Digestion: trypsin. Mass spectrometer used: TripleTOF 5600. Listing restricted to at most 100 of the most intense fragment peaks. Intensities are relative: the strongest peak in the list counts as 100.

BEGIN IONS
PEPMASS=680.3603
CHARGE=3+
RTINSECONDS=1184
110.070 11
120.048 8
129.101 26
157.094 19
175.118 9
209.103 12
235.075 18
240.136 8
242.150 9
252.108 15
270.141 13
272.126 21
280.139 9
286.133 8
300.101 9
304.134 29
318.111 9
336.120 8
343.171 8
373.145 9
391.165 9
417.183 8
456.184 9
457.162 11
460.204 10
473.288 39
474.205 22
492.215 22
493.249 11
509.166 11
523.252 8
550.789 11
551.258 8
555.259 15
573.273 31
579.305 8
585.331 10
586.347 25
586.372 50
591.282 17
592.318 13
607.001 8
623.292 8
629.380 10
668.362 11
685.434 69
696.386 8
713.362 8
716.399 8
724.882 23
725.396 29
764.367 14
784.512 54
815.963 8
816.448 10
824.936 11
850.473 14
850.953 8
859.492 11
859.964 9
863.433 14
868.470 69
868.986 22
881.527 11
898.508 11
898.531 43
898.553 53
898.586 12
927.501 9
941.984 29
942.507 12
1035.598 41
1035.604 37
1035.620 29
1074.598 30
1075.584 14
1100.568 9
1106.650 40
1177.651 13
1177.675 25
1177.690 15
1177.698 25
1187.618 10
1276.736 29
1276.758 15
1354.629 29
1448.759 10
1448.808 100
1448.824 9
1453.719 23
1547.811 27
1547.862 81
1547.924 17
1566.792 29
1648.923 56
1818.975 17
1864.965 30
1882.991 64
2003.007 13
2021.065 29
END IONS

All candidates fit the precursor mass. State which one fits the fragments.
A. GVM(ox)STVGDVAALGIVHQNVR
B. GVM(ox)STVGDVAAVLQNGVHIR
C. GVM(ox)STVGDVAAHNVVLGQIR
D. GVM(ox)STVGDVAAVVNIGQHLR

C: GVM(ox)STVGDVAAHNVVLGQIR.

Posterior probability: 0.99
Annotation: immonium H 110.070, a2 129.101, b2 157.094, y1 175.118, internal-AH 209.103, internal-M(ox)S 235.075, b3-CH4SO 240.136, internal-QI 242.150, internal-HN 252.108, internal-VGD 272.126, internal-AAH 280.139, b3-H2O 286.133, b3 304.134, internal-M(ox)ST-H2O 318.111, internal-M(ox)ST 336.120, b4-H2O 373.145, b4 391.165, y4 473.288, b5-H2O 474.205, b5 492.215, b6-H2O 573.273, y5 586.372, b6 591.282, y6 685.434, y13++ 696.386, y14-NH3++ 716.399, y14++ 724.882, y7 784.512, y16-H2O++ 815.963, y16-NH3++ 816.448, y16++ 824.936, y17-H2O++ 859.492, y17-NH3++ 859.964, y17++ 868.470, y17++ M+1 868.986, y8-NH3 881.527, y8 898.553, y18++ 941.984, y9 1035.604, y10 1106.650, y11 1177.675, y12 1276.758, b14 1354.629, y14 1448.808, b15 1453.719, y15 1547.862, b16 1566.792, y16 1648.923, y18-CH4SO 1818.975, b19 1864.965, y18 1882.991